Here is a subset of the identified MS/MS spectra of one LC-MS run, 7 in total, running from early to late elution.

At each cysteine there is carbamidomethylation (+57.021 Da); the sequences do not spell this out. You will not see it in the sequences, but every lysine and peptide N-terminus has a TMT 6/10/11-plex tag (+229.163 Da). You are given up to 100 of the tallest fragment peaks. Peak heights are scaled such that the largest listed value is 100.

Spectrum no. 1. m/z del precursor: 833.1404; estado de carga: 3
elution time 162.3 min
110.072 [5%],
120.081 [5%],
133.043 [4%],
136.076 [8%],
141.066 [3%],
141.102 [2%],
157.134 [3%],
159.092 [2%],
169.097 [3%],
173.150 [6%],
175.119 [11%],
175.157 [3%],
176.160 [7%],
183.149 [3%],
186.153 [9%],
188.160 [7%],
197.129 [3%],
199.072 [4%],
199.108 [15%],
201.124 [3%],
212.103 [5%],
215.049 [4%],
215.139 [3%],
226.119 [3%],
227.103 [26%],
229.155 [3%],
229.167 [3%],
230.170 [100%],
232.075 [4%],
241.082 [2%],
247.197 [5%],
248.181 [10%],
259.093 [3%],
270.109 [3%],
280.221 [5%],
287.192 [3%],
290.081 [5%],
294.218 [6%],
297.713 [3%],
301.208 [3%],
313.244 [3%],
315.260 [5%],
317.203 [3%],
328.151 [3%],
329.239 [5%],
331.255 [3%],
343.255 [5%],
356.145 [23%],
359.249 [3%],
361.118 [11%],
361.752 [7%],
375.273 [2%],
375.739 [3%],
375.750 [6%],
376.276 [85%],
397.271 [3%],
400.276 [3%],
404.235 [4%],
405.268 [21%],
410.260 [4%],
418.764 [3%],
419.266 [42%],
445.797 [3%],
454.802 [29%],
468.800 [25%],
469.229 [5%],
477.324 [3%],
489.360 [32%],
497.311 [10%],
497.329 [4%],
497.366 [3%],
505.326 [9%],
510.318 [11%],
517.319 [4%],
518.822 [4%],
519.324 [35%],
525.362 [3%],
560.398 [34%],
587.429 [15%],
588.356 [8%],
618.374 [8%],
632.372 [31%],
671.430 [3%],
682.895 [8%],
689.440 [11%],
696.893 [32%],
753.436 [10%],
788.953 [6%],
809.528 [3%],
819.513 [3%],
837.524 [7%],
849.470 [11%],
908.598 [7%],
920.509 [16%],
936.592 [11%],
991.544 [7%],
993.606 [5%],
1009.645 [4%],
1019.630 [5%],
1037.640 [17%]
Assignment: KYSVTPEELAACEALK at M+1 (0.99)
Backbone bonds with an ion: 14 of 15; Taxon: Emiliania huxleyi; Observed mass: 2496.399 Da (M+1 peak)
Peak labels:
133.043 → Imm-C(cam)
136.076 → Imm-Y
199.108 → int. TP
201.124 → int. VT
227.103 → int. PE
230.170 → cleaved tag
232.075 → int. AC
241.082 → int. EE-H2O
259.093 → int. EE
290.081 → int. CE
294.218 → b1++
328.151 → int. TPE
356.145 → int. PEE
359.249 → y1-NH3+
361.118 → int. ACE
375.750 → b2++
376.276 → y1+
410.260 → b3-H2O++
419.266 → b3++
468.800 → b4++
469.229 → int. PEEL
489.360 → y2+
510.318 → b5-H2O++
519.324 → b5++
560.398 → y3+
587.429 → b1+
632.372 → b7++
671.430 → y4-H2O+
689.440 → y4+
696.893 → b8++
753.436 → b9++
788.953 → b10++
809.528 → a3+
819.513 → b3-H2O+
837.524 → b3+
849.470 → y5+
908.598 → a4+
920.509 → y6+
936.592 → b4+
991.544 → y7+
1009.645 → a5+
1019.630 → b5-H2O+
1037.640 → b5+

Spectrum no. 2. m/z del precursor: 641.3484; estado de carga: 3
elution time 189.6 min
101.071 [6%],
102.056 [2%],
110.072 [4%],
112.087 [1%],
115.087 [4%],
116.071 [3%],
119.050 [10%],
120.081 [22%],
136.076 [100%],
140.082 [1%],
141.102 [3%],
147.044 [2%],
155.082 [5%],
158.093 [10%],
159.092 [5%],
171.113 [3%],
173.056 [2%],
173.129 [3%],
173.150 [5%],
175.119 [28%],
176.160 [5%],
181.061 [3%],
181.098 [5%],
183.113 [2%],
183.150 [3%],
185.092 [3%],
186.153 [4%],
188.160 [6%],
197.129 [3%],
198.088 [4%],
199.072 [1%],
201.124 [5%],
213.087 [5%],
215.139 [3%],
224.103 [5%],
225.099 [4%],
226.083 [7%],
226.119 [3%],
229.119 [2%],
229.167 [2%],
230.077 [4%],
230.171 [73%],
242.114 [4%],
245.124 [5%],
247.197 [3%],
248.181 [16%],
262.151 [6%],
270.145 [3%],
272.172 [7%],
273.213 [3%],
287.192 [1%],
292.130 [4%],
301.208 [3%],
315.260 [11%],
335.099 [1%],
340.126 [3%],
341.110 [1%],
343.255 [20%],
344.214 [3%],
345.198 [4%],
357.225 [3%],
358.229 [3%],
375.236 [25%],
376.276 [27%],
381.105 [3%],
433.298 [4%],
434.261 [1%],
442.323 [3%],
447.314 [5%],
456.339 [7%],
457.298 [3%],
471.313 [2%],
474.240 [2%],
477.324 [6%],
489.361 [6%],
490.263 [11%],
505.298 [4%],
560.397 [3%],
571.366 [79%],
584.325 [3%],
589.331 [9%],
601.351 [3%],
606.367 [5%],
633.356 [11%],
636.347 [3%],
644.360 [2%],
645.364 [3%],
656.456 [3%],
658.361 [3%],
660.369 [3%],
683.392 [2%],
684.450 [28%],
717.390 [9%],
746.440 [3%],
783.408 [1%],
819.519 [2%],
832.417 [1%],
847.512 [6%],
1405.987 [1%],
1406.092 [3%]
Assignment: LLDLYQNDGAVDLSR at M+1 (0.99)
Backbone bonds with an ion: 13 of 14; Taxon: Emiliania huxleyi; Observed mass: 1921.023 Da (M+1 peak)
Peak labels:
101.071 → Imm-Q
112.087 → Imm-R-NH3
136.076 → Imm-Y
158.093 → y1-NH3+
171.113 → int. AV
173.056 → int. DG
173.129 → int. LS-CO
175.119 → y1+
183.113 → int. LS-H2O
201.124 → int. LS
229.119 → int. LD
230.077 → int. ND
230.171 → cleaved tag
245.124 → y2-NH3+
262.151 → y2+
292.130 → int. YQ
315.260 → a1+
343.255 → b1+
357.225 → y3-H2O+
375.236 → y3+
456.339 → b2+
490.263 → y4+
571.366 → b3+
589.331 → y5+
656.456 → a4+
660.369 → y6+
684.450 → b4+
717.390 → y7+
819.519 → a5+
832.417 → y8+
847.512 → b5+

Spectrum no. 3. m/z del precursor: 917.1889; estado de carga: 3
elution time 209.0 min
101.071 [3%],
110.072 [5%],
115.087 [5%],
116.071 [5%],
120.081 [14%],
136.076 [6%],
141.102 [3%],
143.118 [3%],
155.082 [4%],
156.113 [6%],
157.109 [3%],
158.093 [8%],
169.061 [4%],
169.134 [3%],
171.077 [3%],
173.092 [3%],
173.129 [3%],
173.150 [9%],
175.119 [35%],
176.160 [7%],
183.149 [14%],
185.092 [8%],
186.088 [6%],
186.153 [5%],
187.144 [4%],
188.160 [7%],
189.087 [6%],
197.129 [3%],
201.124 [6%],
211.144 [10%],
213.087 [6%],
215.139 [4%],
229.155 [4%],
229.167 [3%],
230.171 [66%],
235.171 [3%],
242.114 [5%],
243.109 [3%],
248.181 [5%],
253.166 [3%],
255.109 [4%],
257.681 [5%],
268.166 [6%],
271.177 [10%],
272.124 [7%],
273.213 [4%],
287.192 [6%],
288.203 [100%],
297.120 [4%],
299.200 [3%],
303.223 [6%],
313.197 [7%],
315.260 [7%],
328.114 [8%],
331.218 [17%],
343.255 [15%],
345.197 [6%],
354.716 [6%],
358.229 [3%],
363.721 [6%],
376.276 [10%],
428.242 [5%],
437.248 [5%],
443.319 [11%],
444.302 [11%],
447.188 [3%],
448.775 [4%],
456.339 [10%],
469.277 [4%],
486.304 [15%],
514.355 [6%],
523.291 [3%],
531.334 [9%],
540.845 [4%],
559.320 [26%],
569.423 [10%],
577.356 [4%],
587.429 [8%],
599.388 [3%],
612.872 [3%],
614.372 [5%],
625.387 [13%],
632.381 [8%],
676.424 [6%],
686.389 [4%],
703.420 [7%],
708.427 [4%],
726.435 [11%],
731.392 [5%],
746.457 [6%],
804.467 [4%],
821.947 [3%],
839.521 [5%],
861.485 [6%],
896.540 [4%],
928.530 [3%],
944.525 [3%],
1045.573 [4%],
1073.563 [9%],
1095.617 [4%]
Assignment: TLSTATSATVELEALKDGVDLR at M+1 (0.90)
Backbone bonds with an ion: 9 of 21; Observed mass: 2748.545 Da (M+1 peak)
Peak labels:
157.109 → y1-H2O+
158.093 → y1-NH3+
175.119 → y1+
230.171 → cleaved tag
271.177 → y2-NH3+
272.124 → int. DGV
288.203 → y2+
303.223 → a1+
331.218 → b1+
444.302 → b2+
531.334 → b3+
559.320 → y5+
614.372 → b4-H2O+
632.381 → b4+
703.420 → b5+
804.467 → b6+
944.525 → b8-H2O+
1045.573 → b9-H2O+
1095.617 → b17++

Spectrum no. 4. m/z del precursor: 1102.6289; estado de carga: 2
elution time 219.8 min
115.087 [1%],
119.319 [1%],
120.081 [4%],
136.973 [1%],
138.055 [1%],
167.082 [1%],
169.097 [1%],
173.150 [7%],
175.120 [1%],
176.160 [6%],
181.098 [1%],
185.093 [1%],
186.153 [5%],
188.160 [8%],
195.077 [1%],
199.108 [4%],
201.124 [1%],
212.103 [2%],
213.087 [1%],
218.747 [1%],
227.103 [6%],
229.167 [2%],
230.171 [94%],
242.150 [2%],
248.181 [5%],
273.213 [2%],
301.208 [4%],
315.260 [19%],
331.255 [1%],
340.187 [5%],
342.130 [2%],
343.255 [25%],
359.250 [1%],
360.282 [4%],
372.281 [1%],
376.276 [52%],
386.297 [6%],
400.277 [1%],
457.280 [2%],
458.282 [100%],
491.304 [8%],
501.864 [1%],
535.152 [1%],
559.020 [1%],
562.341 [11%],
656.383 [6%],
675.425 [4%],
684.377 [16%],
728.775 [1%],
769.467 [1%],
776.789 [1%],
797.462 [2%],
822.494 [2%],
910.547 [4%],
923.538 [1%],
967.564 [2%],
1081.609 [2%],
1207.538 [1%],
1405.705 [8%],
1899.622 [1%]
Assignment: LDPEILGNAQTFIADK at M+1 (0.99)
Backbone bonds with an ion: 13 of 15; Observed mass: 2203.243 Da (M+1 peak)
Peak labels:
120.081 → Imm-F
185.093 → int. DP-CO
199.108 → int. PE-CO
213.087 → int. DP
227.103 → int. PE
230.171 → cleaved tag
315.260 → a1+
340.187 → int. PEI
342.130 → int. DPE
343.255 → b1+
359.250 → y1-NH3+
376.276 → y1+
458.282 → b2+
491.304 → y2+
562.341 → y3+
656.383 → a4+
675.425 → y4+
684.377 → b4+
769.467 → a5+
797.462 → b5+
822.494 → y5+
910.547 → b6+
923.538 → y6+
967.564 → b7+
1081.609 → b8+

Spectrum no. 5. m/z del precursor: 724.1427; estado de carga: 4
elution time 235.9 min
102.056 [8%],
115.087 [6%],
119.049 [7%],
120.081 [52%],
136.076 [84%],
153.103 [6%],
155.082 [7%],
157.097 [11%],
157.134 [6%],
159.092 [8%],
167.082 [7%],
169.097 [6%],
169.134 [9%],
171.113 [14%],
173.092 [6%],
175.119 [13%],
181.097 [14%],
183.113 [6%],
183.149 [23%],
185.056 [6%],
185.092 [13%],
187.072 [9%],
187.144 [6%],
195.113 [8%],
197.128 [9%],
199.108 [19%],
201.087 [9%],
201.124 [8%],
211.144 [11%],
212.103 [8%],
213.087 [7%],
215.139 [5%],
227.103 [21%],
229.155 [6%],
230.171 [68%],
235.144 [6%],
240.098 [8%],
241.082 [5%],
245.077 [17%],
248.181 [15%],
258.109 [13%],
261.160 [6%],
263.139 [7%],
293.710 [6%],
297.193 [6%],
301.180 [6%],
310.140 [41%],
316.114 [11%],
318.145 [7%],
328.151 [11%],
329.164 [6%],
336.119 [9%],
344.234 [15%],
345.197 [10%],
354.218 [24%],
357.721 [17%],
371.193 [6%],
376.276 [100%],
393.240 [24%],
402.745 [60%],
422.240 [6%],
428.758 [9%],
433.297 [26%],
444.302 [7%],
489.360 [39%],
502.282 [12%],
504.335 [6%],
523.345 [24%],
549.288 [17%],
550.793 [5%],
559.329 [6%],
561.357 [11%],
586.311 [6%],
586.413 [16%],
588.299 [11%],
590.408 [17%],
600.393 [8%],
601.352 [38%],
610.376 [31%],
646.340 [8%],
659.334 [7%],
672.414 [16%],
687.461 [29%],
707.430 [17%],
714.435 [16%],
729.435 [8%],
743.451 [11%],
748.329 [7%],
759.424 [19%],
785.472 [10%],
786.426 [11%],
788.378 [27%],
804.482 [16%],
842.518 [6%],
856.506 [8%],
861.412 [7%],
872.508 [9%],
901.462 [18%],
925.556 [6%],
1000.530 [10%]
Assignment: DWGAELVYGDLSLPETIPPSFK at M+1 (0.99)
Backbone bonds with an ion: 11 of 21; Taxon: Emiliania huxleyi; Observed mass: 2892.542 Da (M+1 peak)
Peak labels:
102.056 → Imm-E
120.081 → Imm-F
136.076 → Imm-Y
159.092 → Imm-W
230.171 → cleaved tag
240.098 → int. GAE-H2O
258.109 → int. GAE
310.140 → int. PET-H2O
328.151 → int. PET
336.119 → int. YGD
345.197 → b1+
354.218 → y4++
371.193 → int. GAEL
376.276 → y1+
402.745 → y5++
523.345 → y2+
588.299 → b3+
610.376 → y3+
659.334 → b4+
707.430 → y4+
788.378 → b5+
804.482 → y5+
901.462 → b6+
1000.530 → b7+

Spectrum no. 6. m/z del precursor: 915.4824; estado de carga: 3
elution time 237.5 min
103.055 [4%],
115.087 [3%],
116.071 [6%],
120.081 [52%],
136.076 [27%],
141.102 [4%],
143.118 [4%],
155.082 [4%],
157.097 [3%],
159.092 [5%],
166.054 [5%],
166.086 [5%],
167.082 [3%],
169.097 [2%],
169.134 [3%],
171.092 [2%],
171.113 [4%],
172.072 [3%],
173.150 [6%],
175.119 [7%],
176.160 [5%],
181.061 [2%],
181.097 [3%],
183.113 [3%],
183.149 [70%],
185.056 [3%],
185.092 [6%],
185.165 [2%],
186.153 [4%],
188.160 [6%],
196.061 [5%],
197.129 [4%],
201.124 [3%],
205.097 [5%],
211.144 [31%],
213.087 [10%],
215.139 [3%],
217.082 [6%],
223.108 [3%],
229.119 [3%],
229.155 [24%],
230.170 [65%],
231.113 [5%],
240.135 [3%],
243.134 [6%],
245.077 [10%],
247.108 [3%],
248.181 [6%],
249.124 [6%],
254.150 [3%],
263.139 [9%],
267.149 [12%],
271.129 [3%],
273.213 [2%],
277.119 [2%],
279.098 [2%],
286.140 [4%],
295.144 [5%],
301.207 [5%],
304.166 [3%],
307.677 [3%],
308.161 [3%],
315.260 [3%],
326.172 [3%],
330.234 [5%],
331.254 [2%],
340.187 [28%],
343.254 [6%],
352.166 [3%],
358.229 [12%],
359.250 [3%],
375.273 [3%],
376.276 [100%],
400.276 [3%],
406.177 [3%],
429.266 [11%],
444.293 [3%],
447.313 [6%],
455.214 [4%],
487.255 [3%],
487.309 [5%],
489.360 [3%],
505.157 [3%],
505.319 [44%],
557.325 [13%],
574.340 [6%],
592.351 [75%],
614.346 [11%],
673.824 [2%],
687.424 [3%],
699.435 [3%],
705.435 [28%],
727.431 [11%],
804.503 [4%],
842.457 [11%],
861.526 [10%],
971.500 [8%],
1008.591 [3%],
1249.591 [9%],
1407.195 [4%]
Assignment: QAQGLDEYDPIEFFGVLSEK at M+1 (0.99)
Backbone bonds with an ion: 15 of 19; Observed mass: 2743.425 Da (M+1 peak)
Peak labels:
120.081 → Imm-F
136.076 → Imm-Y
143.118 → int. GL-CO
157.097 → int. GV
171.113 → int. GL
183.113 → int. LS-H2O
183.149 → int. PI-CO
185.092 → int. DP-CO
201.124 → int. LS
205.097 → int. FG
211.144 → int. PI
213.087 → int. DP
215.139 → int. IE-CO
217.082 → int. SE
229.119 → int. LD
230.170 → cleaved tag
243.134 → int. IE
245.077 → int. DE
249.124 → int. EF-CO
267.149 → int. FF-CO
277.119 → int. EF
279.098 → int. YD
286.140 → int. GLD
295.144 → int. FF
304.166 → int. FGV
326.172 → int. DPI
330.234 → a1+
340.187 → int. PIE
352.166 → int. FFG
358.229 → b1+
359.250 → y1-NH3+
376.276 → y1+
429.266 → b2+
455.214 → int. DPIE
487.255 → int. PIEF
487.309 → y2-H2O+
505.319 → y2+
557.325 → b3+
574.340 → y3-H2O+
592.351 → y3+
614.346 → b4+
687.424 → y4-H2O+
699.435 → a5+
705.435 → y4+
727.431 → b5+
804.503 → y5+
842.457 → b6+
861.526 → y6+
971.500 → b7+
1008.591 → y7+
1249.591 → b9+

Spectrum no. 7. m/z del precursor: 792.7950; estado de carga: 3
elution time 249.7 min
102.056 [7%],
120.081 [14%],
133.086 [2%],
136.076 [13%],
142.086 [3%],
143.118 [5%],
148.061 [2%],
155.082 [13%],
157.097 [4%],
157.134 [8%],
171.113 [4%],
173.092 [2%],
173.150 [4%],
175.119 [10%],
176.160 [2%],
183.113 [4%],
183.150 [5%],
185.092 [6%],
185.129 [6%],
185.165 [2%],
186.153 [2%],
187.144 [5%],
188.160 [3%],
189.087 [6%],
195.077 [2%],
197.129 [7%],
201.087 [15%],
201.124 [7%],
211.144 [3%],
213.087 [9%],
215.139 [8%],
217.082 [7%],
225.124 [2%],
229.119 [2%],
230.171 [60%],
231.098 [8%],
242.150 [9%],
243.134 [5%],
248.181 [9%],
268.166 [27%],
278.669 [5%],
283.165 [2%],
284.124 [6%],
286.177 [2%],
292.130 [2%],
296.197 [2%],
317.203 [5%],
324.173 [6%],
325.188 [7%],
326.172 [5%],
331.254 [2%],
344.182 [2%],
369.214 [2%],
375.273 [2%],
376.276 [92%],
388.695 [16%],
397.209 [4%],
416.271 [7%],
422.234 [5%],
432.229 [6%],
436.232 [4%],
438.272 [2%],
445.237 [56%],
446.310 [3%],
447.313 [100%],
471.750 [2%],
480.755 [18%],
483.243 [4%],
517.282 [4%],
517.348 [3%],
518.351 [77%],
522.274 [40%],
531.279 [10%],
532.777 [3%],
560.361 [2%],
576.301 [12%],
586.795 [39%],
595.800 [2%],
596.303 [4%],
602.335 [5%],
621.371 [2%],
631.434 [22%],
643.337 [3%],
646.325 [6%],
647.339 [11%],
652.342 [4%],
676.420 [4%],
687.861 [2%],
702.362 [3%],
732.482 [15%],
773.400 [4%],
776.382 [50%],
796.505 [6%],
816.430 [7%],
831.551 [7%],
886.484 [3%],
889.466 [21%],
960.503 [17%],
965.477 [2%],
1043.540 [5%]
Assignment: SVCAELATELAGLVTLAAK at M+1 (0.99)
Backbone bonds with an ion: 13 of 18; Observed mass: 2375.363 Da (M+1 peak)
Peak labels:
102.056 → Imm-E
143.118 → int. GL-CO
155.082 → int. AT-H2O
157.134 → int. LA-CO
171.113 → int. GL
173.092 → int. AT
183.113 → int. VT-H2O
185.129 → int. LA
187.144 → int. TL-CO
197.129 → int. TL-H2O
201.087 → int. AE
201.124 → int. VT
213.087 → int. TE-H2O
215.139 → int. TL
225.124 → int. EL-H2O
230.171 → cleaved tag
231.098 → int. TE
242.150 → int. LAG
243.134 → int. EL
268.166 → int. LAT-H2O
286.177 → int. LAT
317.203 → b1+
326.172 → int. TEL-H2O
344.182 → int. TEL
376.276 → y1+
416.271 → b2+
447.313 → y2+
518.351 → y3+
576.301 → b3+
631.434 → y4+
647.339 → b4+
732.482 → y5+
776.382 → b5+
831.551 → y6+
889.466 → b6+
960.503 → b7+
1043.540 → b8-H2O+

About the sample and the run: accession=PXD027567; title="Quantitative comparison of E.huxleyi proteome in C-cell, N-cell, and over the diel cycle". The sample analysed here came from Emiliania huxleyi. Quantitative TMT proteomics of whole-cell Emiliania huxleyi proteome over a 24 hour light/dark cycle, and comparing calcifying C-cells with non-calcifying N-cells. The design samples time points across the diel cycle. Cells sonicated in SDS buffer, FASP/on-filter tryptic digest, TMT labelling, C18 desalting; nanoLC (EASY-nLC 1000, C18, 4 h gradient) on Q Exactive HF. The proteins had been digested by trypsin. Fragmentation by HCD; spectra measured on Q Exactive HF.